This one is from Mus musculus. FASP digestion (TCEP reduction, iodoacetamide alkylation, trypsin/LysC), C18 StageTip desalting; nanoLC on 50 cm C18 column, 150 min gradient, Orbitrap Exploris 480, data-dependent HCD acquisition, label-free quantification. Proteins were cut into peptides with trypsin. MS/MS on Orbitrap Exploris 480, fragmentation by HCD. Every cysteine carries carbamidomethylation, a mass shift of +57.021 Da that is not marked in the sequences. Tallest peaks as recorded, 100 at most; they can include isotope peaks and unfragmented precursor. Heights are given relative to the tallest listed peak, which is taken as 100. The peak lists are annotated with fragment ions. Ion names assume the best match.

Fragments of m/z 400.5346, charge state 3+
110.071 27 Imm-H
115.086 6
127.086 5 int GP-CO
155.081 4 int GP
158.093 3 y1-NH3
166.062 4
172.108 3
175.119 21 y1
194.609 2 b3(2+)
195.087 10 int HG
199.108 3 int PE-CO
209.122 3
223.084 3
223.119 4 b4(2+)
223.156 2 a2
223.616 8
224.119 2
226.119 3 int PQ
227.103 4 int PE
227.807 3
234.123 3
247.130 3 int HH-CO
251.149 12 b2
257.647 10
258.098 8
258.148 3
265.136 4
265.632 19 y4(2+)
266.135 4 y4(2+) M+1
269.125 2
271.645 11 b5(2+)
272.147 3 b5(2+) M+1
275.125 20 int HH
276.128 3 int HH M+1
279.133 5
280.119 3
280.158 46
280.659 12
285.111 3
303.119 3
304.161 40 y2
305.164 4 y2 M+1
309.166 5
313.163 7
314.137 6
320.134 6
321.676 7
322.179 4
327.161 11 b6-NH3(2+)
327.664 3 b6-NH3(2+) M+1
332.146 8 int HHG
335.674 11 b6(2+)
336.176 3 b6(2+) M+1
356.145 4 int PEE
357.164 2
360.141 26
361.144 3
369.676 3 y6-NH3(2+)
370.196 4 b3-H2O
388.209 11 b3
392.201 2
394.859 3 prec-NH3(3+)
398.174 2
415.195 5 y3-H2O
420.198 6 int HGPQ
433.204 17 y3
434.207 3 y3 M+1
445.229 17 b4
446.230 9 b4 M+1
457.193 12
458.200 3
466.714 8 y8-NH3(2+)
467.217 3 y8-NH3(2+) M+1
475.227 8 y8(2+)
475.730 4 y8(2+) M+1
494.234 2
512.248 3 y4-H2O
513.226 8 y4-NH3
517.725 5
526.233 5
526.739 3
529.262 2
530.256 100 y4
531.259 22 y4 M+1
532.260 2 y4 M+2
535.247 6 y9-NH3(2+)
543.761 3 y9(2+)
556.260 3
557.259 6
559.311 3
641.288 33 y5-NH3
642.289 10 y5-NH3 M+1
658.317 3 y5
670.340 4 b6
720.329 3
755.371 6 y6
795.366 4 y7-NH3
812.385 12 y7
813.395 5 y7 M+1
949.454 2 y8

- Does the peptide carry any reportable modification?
  No.

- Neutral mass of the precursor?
  The expression (m/z − 1.00728) × 3 evaluates to 1198.582 Da.

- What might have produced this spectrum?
  1. LHHGPQPEER (99%)

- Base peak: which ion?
  m/z 530.256 = y4; the last 4 residues (PEER), charge 1+.